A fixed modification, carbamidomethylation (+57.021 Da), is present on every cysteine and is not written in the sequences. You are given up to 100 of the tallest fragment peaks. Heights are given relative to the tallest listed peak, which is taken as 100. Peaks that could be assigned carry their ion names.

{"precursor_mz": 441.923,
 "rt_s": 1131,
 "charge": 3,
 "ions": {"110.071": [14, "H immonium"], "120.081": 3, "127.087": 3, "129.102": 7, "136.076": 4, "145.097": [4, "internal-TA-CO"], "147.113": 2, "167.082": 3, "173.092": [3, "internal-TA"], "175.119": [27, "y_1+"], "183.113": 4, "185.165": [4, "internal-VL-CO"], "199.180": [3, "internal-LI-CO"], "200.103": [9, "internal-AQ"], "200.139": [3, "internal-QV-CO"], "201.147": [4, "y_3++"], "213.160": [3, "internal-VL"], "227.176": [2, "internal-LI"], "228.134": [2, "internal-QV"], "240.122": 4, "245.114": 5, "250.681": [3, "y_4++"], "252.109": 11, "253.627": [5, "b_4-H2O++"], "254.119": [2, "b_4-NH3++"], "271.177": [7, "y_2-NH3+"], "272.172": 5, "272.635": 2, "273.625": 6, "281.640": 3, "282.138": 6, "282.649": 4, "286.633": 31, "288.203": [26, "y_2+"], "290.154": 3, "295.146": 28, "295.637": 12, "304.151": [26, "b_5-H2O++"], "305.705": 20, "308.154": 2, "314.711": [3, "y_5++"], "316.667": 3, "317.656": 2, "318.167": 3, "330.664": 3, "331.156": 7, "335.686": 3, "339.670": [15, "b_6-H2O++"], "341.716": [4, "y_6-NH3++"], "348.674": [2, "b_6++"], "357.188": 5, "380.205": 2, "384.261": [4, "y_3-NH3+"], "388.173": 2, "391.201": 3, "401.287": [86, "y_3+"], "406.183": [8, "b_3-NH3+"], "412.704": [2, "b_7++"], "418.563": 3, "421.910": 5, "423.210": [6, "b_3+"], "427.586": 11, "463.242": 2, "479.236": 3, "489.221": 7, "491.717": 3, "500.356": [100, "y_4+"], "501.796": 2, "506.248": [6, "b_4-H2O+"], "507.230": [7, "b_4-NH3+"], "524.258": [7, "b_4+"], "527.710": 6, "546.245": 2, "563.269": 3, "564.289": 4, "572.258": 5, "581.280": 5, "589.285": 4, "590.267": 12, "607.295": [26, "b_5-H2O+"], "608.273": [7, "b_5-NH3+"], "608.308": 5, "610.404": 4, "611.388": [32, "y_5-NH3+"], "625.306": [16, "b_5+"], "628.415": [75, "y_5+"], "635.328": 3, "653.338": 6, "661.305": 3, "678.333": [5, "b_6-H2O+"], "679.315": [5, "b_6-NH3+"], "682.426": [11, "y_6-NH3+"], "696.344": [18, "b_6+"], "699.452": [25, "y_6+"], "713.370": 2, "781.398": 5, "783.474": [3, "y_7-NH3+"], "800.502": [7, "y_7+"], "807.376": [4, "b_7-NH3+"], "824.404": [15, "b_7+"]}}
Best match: [+43.0058]-HNKTTAQVLIR
Confidence in the match: favoured
Alternative assignments: HNK[+43.0058]TTAQVLIR (outside chance)
The fragments leave the site open.

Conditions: Species sampled: Homo sapiens. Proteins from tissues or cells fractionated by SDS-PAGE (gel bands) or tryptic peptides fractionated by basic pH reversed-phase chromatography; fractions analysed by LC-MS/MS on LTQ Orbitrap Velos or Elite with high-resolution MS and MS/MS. Protease: trypsin. The peptide ions were fragmented by HCD.